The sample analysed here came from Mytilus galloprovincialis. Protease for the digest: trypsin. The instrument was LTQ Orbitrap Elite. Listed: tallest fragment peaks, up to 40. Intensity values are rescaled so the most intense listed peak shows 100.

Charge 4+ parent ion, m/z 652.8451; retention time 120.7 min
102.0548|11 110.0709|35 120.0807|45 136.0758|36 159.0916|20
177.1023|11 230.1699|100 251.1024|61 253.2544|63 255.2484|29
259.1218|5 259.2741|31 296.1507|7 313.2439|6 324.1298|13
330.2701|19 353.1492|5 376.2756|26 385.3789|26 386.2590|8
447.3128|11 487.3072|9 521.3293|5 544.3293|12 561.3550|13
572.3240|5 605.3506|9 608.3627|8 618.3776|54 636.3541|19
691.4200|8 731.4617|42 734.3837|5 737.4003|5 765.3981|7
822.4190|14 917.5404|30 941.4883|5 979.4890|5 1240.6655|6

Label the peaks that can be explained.
y1 +K[+229.1629] 376.2756, y2 +A 447.3128, y3 +N 561.3550, y4 +G 618.3776, y5 +L 731.4617, y6 +W 917.5404, b3 +DYK[+229.1629] 636.3541, b4 +E 765.3981, b5 +G 822.4190, y3-NH3 544.3293, a2 251.1024, a3 608.3627, a4 737.4003, int. GEH 324.1298, int. K[+229.1629]E 487.3072, int. YK[+229.1629] 521.3293, Imm-E 102.0548, Imm-H 110.0709, Imm-F 120.0807, Imm-Y 136.0758, Imm-W 159.0916, whole tag 230.1699

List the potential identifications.
DYK[+229.1629]EGFGTLQGEHWLGNAK[+229.1629]
Match confidence: near certain, 99%

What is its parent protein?
Fibrinogen C-terminal domain-containing protein (MGAL_10B005797, A0A8B6E316), residues 89 to 107 (shared; other genes: 1).

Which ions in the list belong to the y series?
y1, y2, y3, y4, y5 and y6.